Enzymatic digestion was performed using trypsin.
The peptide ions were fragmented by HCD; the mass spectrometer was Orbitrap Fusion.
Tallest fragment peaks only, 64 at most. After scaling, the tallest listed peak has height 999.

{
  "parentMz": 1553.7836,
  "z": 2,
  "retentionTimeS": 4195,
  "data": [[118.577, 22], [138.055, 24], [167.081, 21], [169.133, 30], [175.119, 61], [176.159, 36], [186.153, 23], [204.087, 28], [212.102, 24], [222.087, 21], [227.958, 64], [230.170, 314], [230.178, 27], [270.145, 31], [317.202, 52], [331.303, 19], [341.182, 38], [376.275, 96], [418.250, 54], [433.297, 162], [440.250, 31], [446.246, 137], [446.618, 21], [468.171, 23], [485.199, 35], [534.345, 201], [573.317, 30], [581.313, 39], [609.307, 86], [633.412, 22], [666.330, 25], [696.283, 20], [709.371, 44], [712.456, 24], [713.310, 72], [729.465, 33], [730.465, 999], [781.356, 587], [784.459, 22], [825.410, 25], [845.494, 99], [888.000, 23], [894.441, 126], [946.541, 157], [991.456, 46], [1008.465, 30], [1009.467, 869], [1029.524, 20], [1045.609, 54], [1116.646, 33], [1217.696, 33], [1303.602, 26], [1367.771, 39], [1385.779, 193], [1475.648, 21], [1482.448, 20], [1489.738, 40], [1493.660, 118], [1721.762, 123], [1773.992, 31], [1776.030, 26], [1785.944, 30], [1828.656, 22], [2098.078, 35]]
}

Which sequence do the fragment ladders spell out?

Neutral precursor mass: 3105.553 Da, from m/z 1553.7836 at charge 2+.

y ions: C-terminus first, starting mass water plus a proton (19.018):
y1 376.275: +357.257 = K(+229.16)
y2 433.297: +57.022 = G
y3 534.345: +101.048 = T
y4 633.412: +99.067 = V
y5 730.465: +97.053 = P
y6 845.494: +115.029 = D
y7 946.541: +101.047 = T
y8 1045.609: +99.068 = V
y9 1116.646: +71.037 = A
y10 1217.696: +101.050 = T
y12 1385.779: +168.083 = possibly A + P (order not shown)
y(n) 1785.944: +400.165 = residues not identified by this step
y(n) 2098.078: +312.134 = residues not identified by this step
Subtract the last y ion from the whole peptide (MH+): 1008.48 = residues not identified by this step

b series, N-terminal residue first, counted from a proton (1.007):
b1 317.202: +316.195 = S with the terminal +229.16
b2 446.246: +129.044 = E
b3 609.307: +163.061 = Y
b4 666.330: +57.023 = G
b5 781.356: +115.026 = D
b6 894.441: +113.085 = L/I
b7 1009.467: +115.026 = D
b(n) 1493.660: +484.193 = residues not identified by this step
b(n) 1721.762: +228.102 = possibly D + L/I, or E + V, or M + P, or N + N (order not shown)

Across the two ladders, b 1493.660 to the complement of y 1785.944: 172.04 = possibly D + G (order not shown)

These steps get as far as [+229.1629]-SEYGDLD{312.134}{172.04}{228.102}{168.083}TAVTDPVTGK[+229.1629], leaving the gaps open. Mass does not tell L from I, so L stands for either.

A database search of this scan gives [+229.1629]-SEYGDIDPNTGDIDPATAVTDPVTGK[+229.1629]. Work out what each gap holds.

312.134: PNT, 312.143 by calculation
172.04: GD, 172.048 by calculation
228.102: ID, 228.111 by calculation
168.083: PA, 168.090 by calculation
The whole peptide comes to 3105.540 Da, against 3105.553 measured.

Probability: 0.99
Peak annotations:
y1: 376.275
y2: 433.297
y3: 534.345
y4: 633.412
y5: 730.465
y6: 845.494
y7: 946.541
y8: 1045.609
y9: 1116.646
y10: 1217.696
y12: 1385.779
y16: 1785.944
y19: 2098.078
b1: 317.202
b2: 446.246
b3: 609.307
b4: 666.330
b5: 781.356
b6: 894.441
b7: 1009.467
b12: 1493.660
b14: 1721.762
y5-18: 712.456
y12-18: 1367.771
b7-18: 991.456
b10-18: 1303.602
b12-18: 1475.648
a2: 418.250
a3: 581.313
internal PN: 212.102
internal PAT: 270.145
internal PATA: 341.182
internal PATAV: 440.250
internal PNTGD: 485.199
tag ion: 230.170